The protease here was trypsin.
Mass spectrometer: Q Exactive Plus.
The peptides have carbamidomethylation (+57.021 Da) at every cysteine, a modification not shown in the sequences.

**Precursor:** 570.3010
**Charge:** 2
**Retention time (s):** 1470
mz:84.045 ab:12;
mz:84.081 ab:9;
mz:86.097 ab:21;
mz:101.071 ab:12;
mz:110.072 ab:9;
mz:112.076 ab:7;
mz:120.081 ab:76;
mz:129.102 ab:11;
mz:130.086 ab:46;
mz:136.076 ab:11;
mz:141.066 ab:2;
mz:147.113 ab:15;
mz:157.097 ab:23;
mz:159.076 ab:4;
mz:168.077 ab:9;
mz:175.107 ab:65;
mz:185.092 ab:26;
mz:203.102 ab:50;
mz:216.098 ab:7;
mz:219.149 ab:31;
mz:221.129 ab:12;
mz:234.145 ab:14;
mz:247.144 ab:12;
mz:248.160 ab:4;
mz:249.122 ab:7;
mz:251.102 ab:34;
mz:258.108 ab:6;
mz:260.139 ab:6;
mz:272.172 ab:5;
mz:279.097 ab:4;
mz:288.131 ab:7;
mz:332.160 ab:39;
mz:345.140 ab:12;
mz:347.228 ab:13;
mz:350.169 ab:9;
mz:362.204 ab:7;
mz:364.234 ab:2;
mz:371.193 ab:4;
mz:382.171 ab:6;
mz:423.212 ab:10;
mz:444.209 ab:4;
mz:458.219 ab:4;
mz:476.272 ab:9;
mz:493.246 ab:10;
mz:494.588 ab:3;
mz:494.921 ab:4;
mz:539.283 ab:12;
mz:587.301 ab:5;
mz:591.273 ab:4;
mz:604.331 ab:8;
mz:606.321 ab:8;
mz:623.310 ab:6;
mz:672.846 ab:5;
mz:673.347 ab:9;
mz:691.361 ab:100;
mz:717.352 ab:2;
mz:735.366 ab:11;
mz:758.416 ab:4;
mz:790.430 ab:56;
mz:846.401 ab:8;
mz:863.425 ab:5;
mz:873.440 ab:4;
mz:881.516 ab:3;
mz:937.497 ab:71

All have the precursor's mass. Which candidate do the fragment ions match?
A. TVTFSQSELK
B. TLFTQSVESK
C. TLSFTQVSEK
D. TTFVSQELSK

Choose D, TTFVSQELSK. Matched ions (b and y): 4 for A, 3 for B, 2 for C and 10 for D.

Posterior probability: 99%
Identified fragments: {"147.113": "y1", "234.145": "y2", "347.228": "y3", "476.272": "y4", "604.331": "y5", "691.361": "y6", "790.430": "y7", "937.497": "y8", "203.102": "b2", "350.169": "b3", "129.102": "y1-H2O", "130.086": "y1-NH3", "587.301": "y5-NH3", "673.347": "y6-H2O", "185.092": "b2-H2O", "332.160": "b3-H2O", "175.107": "a2", "216.098": "internal-SQ", "219.149": "internal-FV-CO", "221.129": "internal-TF-CO", "247.144": "internal-FV", "249.122": "internal-TF", "258.108": "internal-QE", "345.140": "internal-SQE", "371.193": "internal-QEL", "444.209": "internal-VSQE", "84.045": "imm E-H2O", "84.081": "imm K-NH3", "86.097": "imm L/I", "101.071": "imm Q", "120.081": "imm F"}
Probable co-eluting peptide: DYQELMNTK/2 at m/z 571.26, with y2 248.160, b2 279.097, y3 362.204, y4 493.246, y6 735.366, y7 863.425